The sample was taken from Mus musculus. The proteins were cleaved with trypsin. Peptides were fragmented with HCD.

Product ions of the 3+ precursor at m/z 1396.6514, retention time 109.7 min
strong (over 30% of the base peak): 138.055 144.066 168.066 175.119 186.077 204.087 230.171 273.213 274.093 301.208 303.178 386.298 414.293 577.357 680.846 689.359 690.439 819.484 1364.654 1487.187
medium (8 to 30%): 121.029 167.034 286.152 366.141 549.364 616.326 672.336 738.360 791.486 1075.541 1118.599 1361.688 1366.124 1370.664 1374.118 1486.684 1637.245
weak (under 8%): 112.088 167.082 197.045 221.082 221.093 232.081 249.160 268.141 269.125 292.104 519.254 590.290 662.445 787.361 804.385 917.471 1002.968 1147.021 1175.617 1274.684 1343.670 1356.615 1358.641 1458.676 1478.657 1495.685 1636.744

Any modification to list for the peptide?
Yes, list a TMT 6/10/11-plex tag on the N-terminus and phosphorylation on S11.

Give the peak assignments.
y_1 +R 175.119; y_2 +Q 303.178; y_4 +SE 519.254; y_5 +A 590.290; y_6 +V 689.359; y_7 +D 804.385; y_8 +L 917.471; y_10 +SA 1075.541; y_11^2+ +R 616.326; y_12^2+ +E 680.846; y_13^2+ +D 738.360; y_18^2+ 1002.968; y_25^2+ 1374.118; b_1 +[+229.1629]-A 301.208; b_2 +L 414.293; b_3 +Y 577.357; b_4 +L 690.439; b_5 +E 819.484; b_8 +PSD 1118.599; b_9 +G 1175.617; b_10 +V 1274.684; y_2-17 286.152; y_6-17 672.336; y_7-17 787.361; y_12-17 1343.670; y_13-17 1458.676; y_28-98^2+ 1486.684; a_1 273.213; a_2 386.298; a_3 549.364; a_4 662.445; a_5 791.486; R-17 immonium 112.088; intact tag 230.171; y_28-98^2+ isotope 1487.187

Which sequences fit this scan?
{"[+229.1629]-ALYLEPSDGVS[+79.9663]PTQETGEAQSQDDERSALDVASEQR": "strong"}

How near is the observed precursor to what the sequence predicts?
Against the calculated m/z of 1396.6412, the error is +7.3 ppm.

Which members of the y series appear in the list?
y1, y2, y4, y5, y6, y7, y8, y10, y11, y12, y13, y18 and y25.

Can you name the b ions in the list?
b1, b2, b3, b4, b5, b8, b9 and b10.

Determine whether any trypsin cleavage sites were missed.
Cleavage was missed after R26, for a total of 1.